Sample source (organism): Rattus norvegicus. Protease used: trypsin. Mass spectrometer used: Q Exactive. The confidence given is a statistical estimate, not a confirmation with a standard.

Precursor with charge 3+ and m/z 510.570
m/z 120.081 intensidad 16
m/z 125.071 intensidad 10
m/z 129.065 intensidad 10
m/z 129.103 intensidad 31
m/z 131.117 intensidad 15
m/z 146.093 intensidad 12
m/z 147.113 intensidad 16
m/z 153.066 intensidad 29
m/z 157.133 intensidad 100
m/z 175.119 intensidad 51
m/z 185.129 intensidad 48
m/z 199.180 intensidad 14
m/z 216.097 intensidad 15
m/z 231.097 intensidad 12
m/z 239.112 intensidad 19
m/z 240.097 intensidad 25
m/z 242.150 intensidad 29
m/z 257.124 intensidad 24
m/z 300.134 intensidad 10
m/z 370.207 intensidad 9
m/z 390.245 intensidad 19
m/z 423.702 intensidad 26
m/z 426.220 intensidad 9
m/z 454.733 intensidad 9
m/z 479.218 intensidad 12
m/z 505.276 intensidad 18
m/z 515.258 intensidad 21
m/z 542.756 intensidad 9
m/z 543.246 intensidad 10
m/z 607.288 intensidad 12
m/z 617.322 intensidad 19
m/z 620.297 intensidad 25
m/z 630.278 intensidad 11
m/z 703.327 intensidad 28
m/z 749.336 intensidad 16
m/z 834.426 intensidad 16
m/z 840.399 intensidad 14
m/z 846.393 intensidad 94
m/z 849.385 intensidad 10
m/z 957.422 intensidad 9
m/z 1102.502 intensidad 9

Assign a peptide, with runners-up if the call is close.
SQTEMLHSTPAGDR
ID confidence: almost certain

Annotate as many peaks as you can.
y1+ 175.12 | b2+ 216.10 | y5+ 515.26 | y10++ 542.76 | y11++ 607.29 | y7+ 703.33 | y8+ 840.40
Further peaks fit a co-eluting peptide: ALLQQQPEDDSKR, 3+, precursor 509.93. Ions: b2+ 185.13 | y3+ 390.25 | y5+ 620.30 | y6+ 749.34 | y7+ 846.39